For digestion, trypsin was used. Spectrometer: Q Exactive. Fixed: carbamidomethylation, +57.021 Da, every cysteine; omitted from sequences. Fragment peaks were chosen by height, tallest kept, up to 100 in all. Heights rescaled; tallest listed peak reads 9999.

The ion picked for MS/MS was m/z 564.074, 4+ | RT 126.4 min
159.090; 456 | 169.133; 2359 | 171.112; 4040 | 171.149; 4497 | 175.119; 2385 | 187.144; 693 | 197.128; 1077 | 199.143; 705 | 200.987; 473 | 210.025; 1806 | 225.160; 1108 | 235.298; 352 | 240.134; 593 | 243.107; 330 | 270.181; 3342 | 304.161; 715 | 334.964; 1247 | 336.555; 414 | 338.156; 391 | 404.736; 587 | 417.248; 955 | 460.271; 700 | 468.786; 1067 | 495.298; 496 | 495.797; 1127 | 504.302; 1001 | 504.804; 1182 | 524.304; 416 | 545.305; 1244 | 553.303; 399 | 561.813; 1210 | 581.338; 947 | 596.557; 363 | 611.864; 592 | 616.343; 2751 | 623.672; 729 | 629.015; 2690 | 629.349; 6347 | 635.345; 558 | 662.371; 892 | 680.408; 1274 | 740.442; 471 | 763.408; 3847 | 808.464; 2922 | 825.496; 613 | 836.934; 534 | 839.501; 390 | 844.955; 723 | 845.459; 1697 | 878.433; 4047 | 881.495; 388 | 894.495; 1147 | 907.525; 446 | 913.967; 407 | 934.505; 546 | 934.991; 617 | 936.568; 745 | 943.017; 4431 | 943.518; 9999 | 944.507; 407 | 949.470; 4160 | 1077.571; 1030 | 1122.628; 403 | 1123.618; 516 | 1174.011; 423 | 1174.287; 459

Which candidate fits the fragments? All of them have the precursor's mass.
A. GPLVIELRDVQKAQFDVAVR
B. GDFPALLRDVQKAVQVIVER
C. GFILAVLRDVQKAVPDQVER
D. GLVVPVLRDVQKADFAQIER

GLVVPVLRDVQKADFAQIER, candidate D.

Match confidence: 0.99
Assignments: b2 (171.112); y1 (175.119); b3 (270.181); y2 (304.161); y3 (417.248); y4 (545.305); int(PVLRD) (581.338); y5 (616.343); y16+++ (629.015); int(PVLRDV) (680.408); y6 (763.408); y14++ (844.955); y7 (878.433); y15++ (894.495); y16-NH3++ (934.505); y16++ (943.017); y8 (949.470); y9 (1077.571)